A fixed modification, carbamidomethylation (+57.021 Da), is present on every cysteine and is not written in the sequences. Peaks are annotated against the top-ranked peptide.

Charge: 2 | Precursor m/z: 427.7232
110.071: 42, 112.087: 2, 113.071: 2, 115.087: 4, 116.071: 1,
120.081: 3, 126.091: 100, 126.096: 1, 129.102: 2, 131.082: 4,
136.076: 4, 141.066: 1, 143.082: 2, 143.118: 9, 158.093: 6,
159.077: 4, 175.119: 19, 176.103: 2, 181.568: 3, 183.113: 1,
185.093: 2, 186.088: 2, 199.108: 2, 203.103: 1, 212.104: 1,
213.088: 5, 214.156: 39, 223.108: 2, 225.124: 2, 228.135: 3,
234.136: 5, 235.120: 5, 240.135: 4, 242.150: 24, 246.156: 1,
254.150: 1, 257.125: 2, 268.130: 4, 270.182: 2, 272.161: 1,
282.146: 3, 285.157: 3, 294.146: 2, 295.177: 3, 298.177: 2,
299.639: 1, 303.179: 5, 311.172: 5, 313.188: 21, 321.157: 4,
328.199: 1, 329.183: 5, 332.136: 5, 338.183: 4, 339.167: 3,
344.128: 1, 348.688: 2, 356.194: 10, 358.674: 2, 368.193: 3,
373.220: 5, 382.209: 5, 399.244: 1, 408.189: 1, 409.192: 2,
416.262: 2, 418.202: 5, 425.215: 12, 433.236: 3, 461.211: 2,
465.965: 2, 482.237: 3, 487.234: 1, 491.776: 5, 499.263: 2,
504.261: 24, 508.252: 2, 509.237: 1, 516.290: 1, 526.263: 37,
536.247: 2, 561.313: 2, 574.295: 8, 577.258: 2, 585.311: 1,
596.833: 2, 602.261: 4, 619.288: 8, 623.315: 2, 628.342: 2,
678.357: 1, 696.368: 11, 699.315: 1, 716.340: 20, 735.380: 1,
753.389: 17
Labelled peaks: 175.119 [y1 +R]; 338.183 [y2 +Y]; 425.215 [y3 +S]; 526.263 [y4 +T]; 696.368 [y5 +K[+42.0106]]; 348.688 [y5++]; 753.389 [y6 +G]; 159.077 [b2 +TG]; 329.183 [b3 +K[+42.0106]]; 158.093 [y1-NH3]; 321.157 [y2-NH3]; 408.189 [y3-NH3]; 508.252 [y4-H2O]; 509.237 [y4-NH3]; 678.357 [y5-H2O]; 735.380 [y6-H2O]; 368.193 [y6-H2O++]; 141.066 [b2-H2O]; 311.172 [b3-H2O]; 131.082 [a2]; 112.087 [immonium R-NH3]; 126.091 [immonium K(ac)-NH3]; 136.076 [immonium Y]; 143.118 [immonium K(ac)]
Sequence: TGK[+42.0106]TSYR
Assignment confidence: 99%
Mods: acetylation on K3; Matched intensity: 42%; Backbone bonds with an ion: 6 of 6; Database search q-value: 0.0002
Probable second peptide in the scan: HPDMPTR/2 at m/z 427.20, with 235.120 [b2]; 373.220 [y3]; 504.261 [y4]; 619.288 [y5]; 716.340 [y6]

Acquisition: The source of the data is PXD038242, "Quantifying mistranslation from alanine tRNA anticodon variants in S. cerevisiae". organism=Saccharomyces cerevisiae. The study measures how much alanine is wrongly incorporated into yeast proteins when cells express one of 57 alanine tRNAs with altered anticodons. Each strain carries a single-copy plasmid with one tRNA variant under doxycycline induction, and the proteome is analysed by LC-MS/MS to detect substitutions of the codon-specified amino acid by alanine. Bead-beating lysis, reduction/alkylation, LysC digestion (or Sulfo-NHS acetylation plus trypsin for Lys variants), C18 stage-tip desalting; C18 nanoLC 95-min gradient, Orbitrap Eclipse data-dependent HCD MS/MS. Sample conditions: material: cells; medium: medium lacking leucine and uracil. The protein sample was treated with trypsin for digestion. Data were collected with HCD fragmentation on Orbitrap Eclipse.